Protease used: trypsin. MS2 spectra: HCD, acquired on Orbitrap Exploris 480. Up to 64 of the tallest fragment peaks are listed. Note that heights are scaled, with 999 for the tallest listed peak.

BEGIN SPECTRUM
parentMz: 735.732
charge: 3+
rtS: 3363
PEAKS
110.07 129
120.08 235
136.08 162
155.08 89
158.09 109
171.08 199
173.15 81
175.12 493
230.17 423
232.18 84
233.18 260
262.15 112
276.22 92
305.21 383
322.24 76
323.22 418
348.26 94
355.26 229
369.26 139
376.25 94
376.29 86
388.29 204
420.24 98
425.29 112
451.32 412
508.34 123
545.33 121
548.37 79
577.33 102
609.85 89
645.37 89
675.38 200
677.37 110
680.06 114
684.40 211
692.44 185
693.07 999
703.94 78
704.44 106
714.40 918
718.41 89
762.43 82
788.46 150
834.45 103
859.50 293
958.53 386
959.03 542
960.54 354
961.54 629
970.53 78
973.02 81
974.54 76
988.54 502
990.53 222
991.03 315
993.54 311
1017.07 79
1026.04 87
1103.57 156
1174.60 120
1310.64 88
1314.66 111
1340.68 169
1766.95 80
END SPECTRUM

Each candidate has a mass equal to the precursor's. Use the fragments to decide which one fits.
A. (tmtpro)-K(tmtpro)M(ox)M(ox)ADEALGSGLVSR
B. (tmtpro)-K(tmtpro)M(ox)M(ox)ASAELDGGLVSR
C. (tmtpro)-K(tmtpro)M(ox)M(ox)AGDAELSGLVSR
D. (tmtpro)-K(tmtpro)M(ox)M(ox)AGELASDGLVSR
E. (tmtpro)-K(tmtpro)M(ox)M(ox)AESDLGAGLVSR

A
Matching the b and y ions to the spectrum gives 9 for A, 5 for B, 5 for C, 5 for D and 6 for E.

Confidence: secure
Annotation: [(175.12, "y1"), (262.15, "y2"), (675.38, "y7"), (788.46, "y8"), (859.50, "y9"), (988.54, "y10"), (1103.57, "y11"), (1174.60, "y12"), (369.26, "b1++"), (158.09, "y1-NH3"), (970.53, "y10-H2O"), (714.40, "precursor-CH4SO+++"), (305.21, "whole tag")]